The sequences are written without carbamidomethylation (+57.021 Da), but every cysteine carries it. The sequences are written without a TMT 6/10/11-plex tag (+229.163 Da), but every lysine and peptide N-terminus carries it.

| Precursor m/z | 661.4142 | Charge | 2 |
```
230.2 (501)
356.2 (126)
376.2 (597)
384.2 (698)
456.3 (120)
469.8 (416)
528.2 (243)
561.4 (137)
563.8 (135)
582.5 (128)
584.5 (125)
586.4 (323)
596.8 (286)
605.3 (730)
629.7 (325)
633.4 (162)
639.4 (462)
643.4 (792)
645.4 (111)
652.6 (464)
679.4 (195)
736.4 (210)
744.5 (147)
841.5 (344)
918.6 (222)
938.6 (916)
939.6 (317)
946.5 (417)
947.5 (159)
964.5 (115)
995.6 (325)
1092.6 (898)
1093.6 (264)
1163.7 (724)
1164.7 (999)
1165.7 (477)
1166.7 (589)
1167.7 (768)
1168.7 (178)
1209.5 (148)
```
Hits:
  PGPPTGPIK [high]
PTMs: only the fixed ones; Monoisotopic mass: 1320.8171 Da; Error: -2.5 ppm; Order taken from the database: P7-I8
Marked peaks:
a(2)	356.2
y(1)	376.2
b(2)	384.2
y(7)(2+)	469.8
y(3)	586.4
y(4)	643.4
precursor-H2O(2+)	652.6
b(5)	679.4
b(6)	736.4
y(5)	744.5
y(6)	841.5
a(8)	918.6
y(7)	938.6
y(7) 13C	939.6
b(8)	946.5
b(8) 13C	947.5
y(8)	995.6

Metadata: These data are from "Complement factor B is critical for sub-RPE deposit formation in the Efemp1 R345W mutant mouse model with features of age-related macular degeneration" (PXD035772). Material from Mus musculus was analysed. Whole eyes minus lens; reduction, alkylation, ethanol-chloroform precipitation, trypsin digestion, TMT11 labelling, pooled, high-pH reversed-phase fractionation into 12 fractions, SPS-MS3 on Orbitrap Fusion Lumos. The digest was prepared with trypsin. Data were collected with CID fragmentation on Orbitrap Fusion Lumos. Fragment m/z values are accurate only to about 0.5.